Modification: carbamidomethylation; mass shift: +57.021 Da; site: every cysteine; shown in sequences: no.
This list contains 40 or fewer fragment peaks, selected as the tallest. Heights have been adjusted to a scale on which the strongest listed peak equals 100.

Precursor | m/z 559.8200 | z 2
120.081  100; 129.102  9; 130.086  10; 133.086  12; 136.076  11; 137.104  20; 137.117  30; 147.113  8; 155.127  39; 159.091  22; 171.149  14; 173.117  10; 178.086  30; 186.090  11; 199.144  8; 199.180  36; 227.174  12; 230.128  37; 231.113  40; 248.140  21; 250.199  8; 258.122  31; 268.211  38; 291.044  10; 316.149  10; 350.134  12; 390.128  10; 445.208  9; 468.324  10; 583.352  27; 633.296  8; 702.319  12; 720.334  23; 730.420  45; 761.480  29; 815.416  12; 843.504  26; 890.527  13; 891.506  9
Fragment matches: 155.127 is y1 | 268.211 is y2 | 468.324 is y4 | 583.352 is y5 | 730.420 is y6 | 843.504 is y7 | 137.117 is y1-H2O | 250.199 is y2-H2O | 258.122 is b2-H2O | 633.296 is b5-H2O | 720.334 is b6-H2O | 248.140 is a2 | 199.180 is int. IL-CO | 227.174 is int. IL | 316.149 is int. DSI | 350.134 is int. FDS | 120.081 is imm. F
Peptide: QFLFDSILK(+8)
Est. probability: 99%
Modifications: a heavy SILAC label on K9
Molecular formula: C48[13C]6H83N9[15N]2O14
Calculated mass: 1117.6263 Da
Share of listed intensity explained: 58%
Bonds covered: 6 of 8
From protein: Transcription elongation factor, mitochondrial (TEFM, Q96QE5)
Residues: 302-310
Neutral mass: 1117.625 Da
Stretches of unproven order: Q1-F2, S6-I7

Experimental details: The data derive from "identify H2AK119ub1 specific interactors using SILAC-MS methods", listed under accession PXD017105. Species sampled: Homo sapiens. Conditions of this sample: strain: HEK293T; material: nuclear extract pull-down; extract: mononucleosome pull-down, in-gel digest; bait: H2AK119ub1 mononucleosome and unmodified H2A mononucleosome mixed. The proteins underwent trypsin digestion. Fragmentation was carried out by HCD, with Q Exactive as the instrument.